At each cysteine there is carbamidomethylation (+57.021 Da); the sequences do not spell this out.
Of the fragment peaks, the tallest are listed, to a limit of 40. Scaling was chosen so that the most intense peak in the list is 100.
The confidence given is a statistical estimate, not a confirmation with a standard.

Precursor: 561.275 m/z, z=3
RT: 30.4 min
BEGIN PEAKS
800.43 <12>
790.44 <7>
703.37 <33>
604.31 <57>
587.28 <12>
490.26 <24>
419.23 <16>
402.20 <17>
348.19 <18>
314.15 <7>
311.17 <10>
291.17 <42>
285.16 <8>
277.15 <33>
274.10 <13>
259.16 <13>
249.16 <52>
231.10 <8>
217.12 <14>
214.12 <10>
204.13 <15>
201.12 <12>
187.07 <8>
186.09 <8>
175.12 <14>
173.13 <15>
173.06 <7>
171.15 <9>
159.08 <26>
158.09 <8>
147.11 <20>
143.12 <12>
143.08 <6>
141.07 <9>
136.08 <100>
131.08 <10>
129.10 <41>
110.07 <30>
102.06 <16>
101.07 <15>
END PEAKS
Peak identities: y1 (147.11) | y2 (204.13) | y3 (291.17) | y5 (490.26) | y6 (604.31) | y7 (703.37) | b2 (277.15) | b3 (348.19) | b4 (419.23) | y1-H2O (129.10) | y4-NH3 (402.20) | y6-NH3 (587.28) | a2 (249.16) | int(TG-CO) (131.08) | int(TG-H2O) (141.07) | int(AA) (143.08) | int(NA-CO) (158.09) | int(TG) (159.08) | int(GD) (173.06) | int(NA) (186.09) | int(VN) (214.12) | int(TGD) (274.10) | int(AVN) (285.16) | int(NAQ) (314.15) | Imm-Q (101.07) | Imm-E (102.06) | Imm-Y (136.08)
Top candidate: LYAATGDESAVNAQSGK (almost certain, 99%)
Modifications: none; Chemical formula: C70H112N20O28; Matched intensity: 79%; Cleavages seen: 9 of 16; Residues the ladder does not order: L1-Y2, T5-A10, A13-Q14

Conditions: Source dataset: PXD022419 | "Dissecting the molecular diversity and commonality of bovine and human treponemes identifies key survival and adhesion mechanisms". Sample conditions: material: cell pellet. The sample was digested using trypsin. Source instrument: Q Exactive.